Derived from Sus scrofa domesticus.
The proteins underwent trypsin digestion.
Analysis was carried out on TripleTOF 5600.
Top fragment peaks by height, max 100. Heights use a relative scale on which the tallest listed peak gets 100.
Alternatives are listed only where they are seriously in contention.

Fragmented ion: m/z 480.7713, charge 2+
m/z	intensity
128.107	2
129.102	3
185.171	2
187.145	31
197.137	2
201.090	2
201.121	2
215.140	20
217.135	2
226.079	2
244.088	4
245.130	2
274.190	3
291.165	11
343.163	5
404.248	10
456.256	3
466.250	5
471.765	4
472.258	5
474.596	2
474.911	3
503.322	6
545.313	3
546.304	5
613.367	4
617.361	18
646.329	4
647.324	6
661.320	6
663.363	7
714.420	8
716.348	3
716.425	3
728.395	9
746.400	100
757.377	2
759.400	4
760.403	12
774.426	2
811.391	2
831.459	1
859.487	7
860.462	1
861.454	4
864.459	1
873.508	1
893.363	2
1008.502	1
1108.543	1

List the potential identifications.
1) TLENVLSGK	high

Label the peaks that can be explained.
129.10 -> y1-H2O, 187.15 -> a2, 201.12 -> internal-LS, 215.14 -> b2, 291.17 -> y3, 343.16 -> internal-ENV, 404.25 -> y4, 471.77 -> p-H2O 2+, 472.26 -> p-NH3 2+, 503.32 -> y5, 617.36 -> y6, 728.40 -> y7-H2O, 746.40 -> y7, 859.49 -> y8

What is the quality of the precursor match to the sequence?
The theoretical m/z is 480.7717, which gives an error of -0.7 ppm.